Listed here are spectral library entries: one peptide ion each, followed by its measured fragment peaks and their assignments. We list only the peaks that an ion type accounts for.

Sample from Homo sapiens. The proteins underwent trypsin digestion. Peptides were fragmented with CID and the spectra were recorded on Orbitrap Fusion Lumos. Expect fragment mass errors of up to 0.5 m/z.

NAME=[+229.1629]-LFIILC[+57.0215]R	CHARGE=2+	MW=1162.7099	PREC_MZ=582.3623
|Product m/z|Int. [%]|ion|
|:-:|:-:|:-:|
|175.11|10|y1|
|315.32|21|a1|
|318.17|20|y2-NH3|
|335.23|6|y2|
|343.29|36|b1|
|431.26|17|y3-NH3|
|448.24|11|y3|
|462.39|6|a2|
|490.35|37|b2|
|491.31|4|b2+i|
|544.37|5|y4-NH3|
|561.33|30|y4|
|562.22|4|y4+i|
|573.43|83|precursor-H2O²⁺|
|575.48|4|a3|
|603.47|53|b3|
|604.48|5|b3+i|
|674.46|31|y5|
|688.56|4|a4|
|716.57|85|b4|
|717.60|3|b4+i|
|801.67|3|a5|
|821.57|100|y6|
|822.71|4|y6+i|
|829.65|72|b5|
|961.63|8|a6|
|989.66|28|b6|
|990.57|5|b6+i|
//
Match probability: 99%

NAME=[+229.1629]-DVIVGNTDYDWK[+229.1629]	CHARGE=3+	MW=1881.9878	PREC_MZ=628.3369
|Product m/z|Int. [%]|ion|
|:-:|:-:|:-:|
|376.32|100|y1|
|377.29|22|y1+i|
|420.92|14|y4²⁺|
|465.03|23|b7²⁺|
|513.55|21|b8-H2O²⁺|
|522.59|25|b8²⁺|
|529.06|13|y6²⁺|
|557.34|31|b3|
|562.42|59|y2|
|563.40|29|y2+i|
|595.10|24|b9-H2O²⁺|
|604.18|53|b9²⁺|
|614.71|13|y8²⁺|
|652.72|37|b10-H2O²⁺|
|656.47|33|b4|
|661.66|13|b10²⁺|
|677.45|50|y3|
|713.48|6|b5|
|754.35|14|b11²⁺|
|827.56|16|b6|
|840.49|13|y4|
|928.48|6|b7|
|955.53|8|y5|
|1043.65|13|b8|
|1321.65|6|b10|
//
Match probability: 99%

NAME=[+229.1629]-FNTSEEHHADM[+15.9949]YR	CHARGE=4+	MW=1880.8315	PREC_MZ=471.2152
|Product m/z|Int. [%]|ion|
|:-:|:-:|:-:|
|377.33|9|b1|
|431.18|14|y10³⁺|
|485.26|4|y3|
|491.32|21|b2|
|492.32|9|b2+i|
|538.06|24|y8²⁺ or b7²⁺|
|592.36|16|b3|
|602.68|100|y9²⁺|
|646.14|58|y10²⁺|
|671.36|4|y5|
|679.46|3|b4|
//
Match probability: 99%

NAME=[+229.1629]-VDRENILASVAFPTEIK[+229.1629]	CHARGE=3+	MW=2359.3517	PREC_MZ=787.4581
|Product m/z|Int. [%]|ion|
|:-:|:-:|:-:|
|376.33|8|y1|
|408.94|9|y5²⁺|
|489.40|9|y2|
|490.40|2|y2+i|
|614.67|15|b9²⁺|
|618.46|5|y3|
|619.44|2|y3+i|
|655.18|19|b10-H2O²⁺|
|664.29|26|b10²⁺|
|699.80|100|b11²⁺|
|719.55|7|y4|
|720.51|3|y4+i|
|759.52|8|y12²⁺|
|816.59|56|y5|
|817.55|27|y5+i|
|963.67|14|y6|
|1016.82|2|y16²⁺|
|1034.67|10|y7|
|1397.87|4|b11|
|1544.91|4|b12|
//
Match probability: 99%

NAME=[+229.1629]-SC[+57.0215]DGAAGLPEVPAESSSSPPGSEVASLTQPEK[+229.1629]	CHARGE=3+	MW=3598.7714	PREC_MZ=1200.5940
|Product m/z|Int. [%]|ion|
|:-:|:-:|:-:|
|602.40|58|y3|
|603.42|10|y3+i|
|713.47|5|y4-NH3|
|720.38|5|b5|
|730.51|5|y4|
|791.46|5|b6|
|831.52|16|y5|
|832.42|8|y5+i|
|835.24|72|y14²⁺|
|848.34|6|b7|
|878.64|6|y15²⁺|
|961.51|74|b8|
|962.52|27|b8+i|
|1031.66|12|y7|
|1032.65|6|y7+i|
|1102.66|9|y8|
|1157.56|28|y21²⁺|
|1187.63|5|b10|
|1286.70|71|b11|
|1287.64|49|b11+i|
|1320.64|100|y24²⁺|
|1405.58|9|y26²⁺|
|1441.08|4|y27²⁺|
|1500.02|14|b29²⁺|
|1583.81|4|b14|
|1669.03|13|y14|
|1669.97|13|y14+i|
|1931.93|25|b18|
|1932.88|31|b18+i|
//
Match probability: 99%